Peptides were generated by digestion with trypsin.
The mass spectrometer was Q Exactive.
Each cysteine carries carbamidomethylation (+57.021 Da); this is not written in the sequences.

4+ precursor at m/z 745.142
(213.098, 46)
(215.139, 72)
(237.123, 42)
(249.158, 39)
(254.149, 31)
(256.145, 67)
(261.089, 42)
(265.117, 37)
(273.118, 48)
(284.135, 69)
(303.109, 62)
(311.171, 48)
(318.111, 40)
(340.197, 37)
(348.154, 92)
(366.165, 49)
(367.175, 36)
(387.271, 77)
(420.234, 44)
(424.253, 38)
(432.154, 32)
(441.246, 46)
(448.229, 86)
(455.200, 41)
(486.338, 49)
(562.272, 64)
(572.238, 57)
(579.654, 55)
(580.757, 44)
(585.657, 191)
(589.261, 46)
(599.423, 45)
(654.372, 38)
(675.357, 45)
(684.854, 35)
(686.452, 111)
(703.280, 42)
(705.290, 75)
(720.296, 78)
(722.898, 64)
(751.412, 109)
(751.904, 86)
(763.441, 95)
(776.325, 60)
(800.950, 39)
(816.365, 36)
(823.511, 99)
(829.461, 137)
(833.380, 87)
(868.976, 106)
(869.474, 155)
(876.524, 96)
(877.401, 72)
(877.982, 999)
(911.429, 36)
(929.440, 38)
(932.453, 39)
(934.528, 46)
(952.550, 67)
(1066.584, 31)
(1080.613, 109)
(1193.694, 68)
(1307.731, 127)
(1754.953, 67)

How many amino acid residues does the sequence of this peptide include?
It has 27 residues.

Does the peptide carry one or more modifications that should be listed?
Nope.

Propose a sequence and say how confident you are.
1. LTNGMEVTTYIPGVGHNLQEHSIVLVR	99%

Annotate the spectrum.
{"y16++": 877.982, "y16+++": 585.657, "y16-NH3++": 869.474, "y15++": 829.461, "y11+": 1307.731, "y6+": 686.452, "y9+": 1080.613, "y13++": 751.412, "y16-H2O++": 868.976, "y7+": 823.511, "int(TTY-H2O)": 348.154, "int(PGVGH)": 448.229, "y3+": 387.271, "b2+": 215.139, "y10+": 1193.694, "y8+": 952.550, "y16+": 1754.953, "int(PGVGHN)": 562.272, "y12++": 722.898, "int(NGM)": 303.109, "int(TTY)": 366.165, "y4+": 486.338, "b3-H2O+": 311.171, "int(TNG)": 273.118, "y17++": 934.528, "y5+": 599.423, "int(ME)": 261.089, "int(TY-CO)": 237.123, "int(GME)": 318.111, "y14++": 800.950, "b9-H2O+": 929.440, "y11++": 654.372, "int(TY)": 265.117, "int(NGME)": 432.154, "y19++": 1066.584, "int(PGV)": 254.149}